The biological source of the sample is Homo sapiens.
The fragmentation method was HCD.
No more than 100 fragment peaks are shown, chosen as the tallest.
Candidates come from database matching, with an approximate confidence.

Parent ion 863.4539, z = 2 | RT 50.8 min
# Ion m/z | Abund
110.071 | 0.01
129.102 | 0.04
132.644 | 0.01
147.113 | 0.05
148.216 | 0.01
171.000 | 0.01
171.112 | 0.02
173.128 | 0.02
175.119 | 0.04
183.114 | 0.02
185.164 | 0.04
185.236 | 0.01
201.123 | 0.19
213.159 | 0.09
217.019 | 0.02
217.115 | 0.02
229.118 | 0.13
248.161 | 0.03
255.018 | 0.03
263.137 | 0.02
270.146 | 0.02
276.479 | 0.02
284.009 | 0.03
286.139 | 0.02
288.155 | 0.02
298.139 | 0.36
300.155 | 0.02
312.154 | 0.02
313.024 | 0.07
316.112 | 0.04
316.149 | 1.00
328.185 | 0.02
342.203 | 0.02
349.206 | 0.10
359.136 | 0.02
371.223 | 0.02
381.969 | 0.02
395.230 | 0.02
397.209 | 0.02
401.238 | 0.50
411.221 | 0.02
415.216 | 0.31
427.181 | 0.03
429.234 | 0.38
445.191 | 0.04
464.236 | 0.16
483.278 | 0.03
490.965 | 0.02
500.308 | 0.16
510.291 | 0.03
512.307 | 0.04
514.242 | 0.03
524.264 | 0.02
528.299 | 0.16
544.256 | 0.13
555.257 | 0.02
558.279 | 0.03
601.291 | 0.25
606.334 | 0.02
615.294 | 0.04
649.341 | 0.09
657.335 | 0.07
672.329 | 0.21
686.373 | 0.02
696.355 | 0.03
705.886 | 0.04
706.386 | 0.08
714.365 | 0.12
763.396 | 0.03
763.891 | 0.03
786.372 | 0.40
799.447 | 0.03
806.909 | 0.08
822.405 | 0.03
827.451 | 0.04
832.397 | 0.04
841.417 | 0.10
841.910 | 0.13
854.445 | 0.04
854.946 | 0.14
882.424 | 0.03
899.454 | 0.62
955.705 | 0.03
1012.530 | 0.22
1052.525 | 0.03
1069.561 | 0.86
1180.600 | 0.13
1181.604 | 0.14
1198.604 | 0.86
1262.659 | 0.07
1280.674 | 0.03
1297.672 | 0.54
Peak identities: 316.149 = b3, 1069.561 = y10, 1198.604 = y11, 899.454 = y8, 1297.672 = y12, 401.238 = a4, 786.372 = y7, 429.234 = b4, 298.139 = b3-H2O, 415.216 = int. SDIV, 601.291 = y5, 1012.530 = y9, 672.329 = y6, 201.123 = b2, 500.308 = a5, 528.299 = b5, 464.236 = y4, 854.946 = p-NH3²⁺, 1181.604 = y11-H2O iso1, 1180.600 = y11-H2O, 229.118 = int. DI, 714.365 = b7, 349.206 = y3, 213.159 = int. IV, 649.341 = y12²⁺, 806.909 = y15²⁺, 1262.659 = b12, 657.335 = b6, 147.113 = y1, 827.451 = b8, 705.886 = y13²⁺, 854.445 = p-H2O²⁺, 185.164 = int. IV-CO, 129.102 = y1-H2O, 696.355 = b7-H2O, 763.396 = y14²⁺, 1052.525 = y10-NH3, 510.291 = b5-H2O, 248.161 = y2, 882.424 = y8-NH3, 328.185 = int. DIV, 288.155 = a3, 686.373 = a7, 173.128 = a2, 342.203 = int. IVE, 411.221 = b4-H2O, 300.155 = int. EGI, 286.139 = int. VEG, 171.112 = int. GI, 183.114 = b2-H2O, 110.071 = immonium H
Call: LSDIVEGILNAHDTTK - almost certain
Modified residues: none
Calculated mass: 1724.8945 Da
Precursor error: -0.7 ppm
Explained intensity: 86%
From protein: Ubiquitin carboxyl-terminal hydrolase 32 (USP32, Q8NFA0)
Residues: 315-330
Organism: Homo sapiens
Observed mass: 1724.893 Da
Order taken from the database: none